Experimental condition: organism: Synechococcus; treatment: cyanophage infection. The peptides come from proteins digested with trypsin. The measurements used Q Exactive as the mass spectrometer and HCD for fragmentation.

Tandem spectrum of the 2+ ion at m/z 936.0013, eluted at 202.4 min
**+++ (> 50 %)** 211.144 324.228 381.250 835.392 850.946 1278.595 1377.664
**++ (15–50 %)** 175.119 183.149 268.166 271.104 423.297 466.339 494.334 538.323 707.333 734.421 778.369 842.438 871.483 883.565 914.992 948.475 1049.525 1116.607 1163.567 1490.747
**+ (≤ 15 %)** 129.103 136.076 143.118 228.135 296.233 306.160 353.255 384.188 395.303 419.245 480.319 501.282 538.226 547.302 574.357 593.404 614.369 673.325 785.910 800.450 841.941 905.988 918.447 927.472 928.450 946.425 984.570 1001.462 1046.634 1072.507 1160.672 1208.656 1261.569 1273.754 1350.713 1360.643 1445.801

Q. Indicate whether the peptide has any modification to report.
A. Yes, the peptide carries carbamidomethylation on C13.

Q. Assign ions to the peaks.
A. 143.118 a2+, 175.119 y1+, 183.149 int(IP-CO), 211.144 int(IP), 268.166 b3+, 306.160 y2+, 324.228 int(IPL), 353.255 a4+, 381.250 b4+, 419.245 y3+, 423.297 int(PLIV), 466.339 a5+, 494.334 b5+, 538.323 int(PLIVD), 547.302 y5+, 593.404 b6+, 707.333 y6+, 778.369 y7+, 835.392 y8+, 841.941 y16-H2O++, 842.438 y16-NH3++, 850.946 y16++, 948.475 y9+, 1049.525 y10+, 1163.567 y11+, 1261.569 y12-NH3+, 1278.595 y12+, 1360.643 y13-NH3+, 1377.664 y13+, 1490.747 y14+

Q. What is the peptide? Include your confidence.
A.
* GIPLIVDNTLGAC(+57.02)GALMR, high, 99%

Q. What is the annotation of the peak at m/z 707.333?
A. The peak at m/z 707.333 is the ion y6+, which here means the last 6 residues (CGALMR), charge 1+.

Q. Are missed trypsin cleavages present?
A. No site was missed.